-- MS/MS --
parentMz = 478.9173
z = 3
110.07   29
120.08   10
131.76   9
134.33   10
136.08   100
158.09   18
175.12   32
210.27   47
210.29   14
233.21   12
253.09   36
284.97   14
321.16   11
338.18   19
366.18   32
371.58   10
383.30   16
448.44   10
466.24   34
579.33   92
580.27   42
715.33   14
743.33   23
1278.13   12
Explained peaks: y1 175.12; y2 338.18; y3 466.24; y4 579.33; b2 253.09; b3 366.18; b5 580.27; b6 743.33; y1-NH3 158.09; y2-NH3 321.16; H immonium 110.07; Y immonium 136.08
Rank 1: HDIVDYILQYR 0.99
Elemental formula: C66H99N17O19 | Precursor mass error: -0.2 ppm | Share of listed intensity explained: 72% | Backbone bonds with an ion: 8 of 10 | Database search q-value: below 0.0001 | Protein match: DNA polymerase I (polA, O34996) | Protein positions: 572-582 | Organism: Bacillus subtilis | Neutral mass: 1433.730 Da | Order taken from the database: H1-D2, V4-D5

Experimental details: Sample origin: Bacillus subtilis subsp. subtilis str. 168. The study maps protein–protein interactions in Bacillus subtilis by combining in-cell crosslinking MS, co-fractionation MS and AlphaFold-Multimer structure prediction. In this co-fractionation dataset, lysates of cells crosslinked in vivo with DSSO and of untreated cells (three replicates each) were separated by size exclusion chromatography and fractions analysed by label-free LC-MS/MS to compare co-elution profiles. Sample conditions: strain: 168. Peptides were generated by digestion with trypsin. These spectra were measured on Q Exactive.